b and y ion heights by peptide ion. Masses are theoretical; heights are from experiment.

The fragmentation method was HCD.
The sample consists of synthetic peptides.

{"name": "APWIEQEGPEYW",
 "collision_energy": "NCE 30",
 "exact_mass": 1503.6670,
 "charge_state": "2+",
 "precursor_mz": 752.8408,
 "ions": [[169.097, 6, "b2"], [205.097, 100, "y1"], [355.176, 19, "b3"], [368.160, 73, "y2"], [468.261, 14, "b4"], [594.256, 8, "y4"], [597.303, 19, "b5"], [651.277, 5, "y5"], [725.362, 16, "b6"], [780.320, 1, "y6"], [854.404, 29, "b7"], [908.378, 1, "y7"], [911.426, 32, "b8"], [1008.479, 2, "b9"], [1137.521, 44, "b10"], [1300.584, 8, "b11"]]}

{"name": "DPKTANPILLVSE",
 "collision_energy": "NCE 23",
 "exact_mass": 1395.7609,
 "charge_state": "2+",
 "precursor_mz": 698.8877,
 "ions": [[148.060, 5, "y1"], [235.092, 44, "y2"], [334.161, 19, "y3"], [341.182, 2, "b3"], [362.685, 2, "b7^2+"], [419.227, 11, "b8^2+"], [447.245, 12, "y4"], [475.769, 61, "b9^2+"], [513.267, 3, "b5"], [532.311, 100, "b10^2+"], [560.329, 6, "y5"], [581.845, 71, "b11^2+"], [625.361, 21, "b12^2+"], [627.310, 9, "b6"], [641.374, 3, "y12^2+"], [770.466, 6, "y7"], [837.446, 8, "b8"], [950.531, 18, "b9"], [1063.615, 19, "b10"], [1162.683, 11, "b11"]]}

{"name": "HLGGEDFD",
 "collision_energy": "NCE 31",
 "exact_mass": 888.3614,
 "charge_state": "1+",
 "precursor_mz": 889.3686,
 "ions": [[251.150, 100, "b2"], [308.172, 12, "b3"], [365.193, 12, "b4"], [494.236, 23, "b5"], [609.263, 30, "b6"], [639.226, 9, "y6"], [752.310, 10, "y7"], [756.331, 18, "b7"]]}

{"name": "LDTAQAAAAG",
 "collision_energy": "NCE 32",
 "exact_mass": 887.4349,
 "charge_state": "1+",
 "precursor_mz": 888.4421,
 "ions": [[147.076, 8, "y2"], [218.114, 9, "y3"], [229.118, 42, "b2"], [330.166, 85, "b3"], [401.203, 66, "b4"], [488.246, 11, "y6"], [529.262, 56, "b5"], [600.299, 100, "b6"], [671.336, 78, "b7"], [742.373, 50, "b8"]]}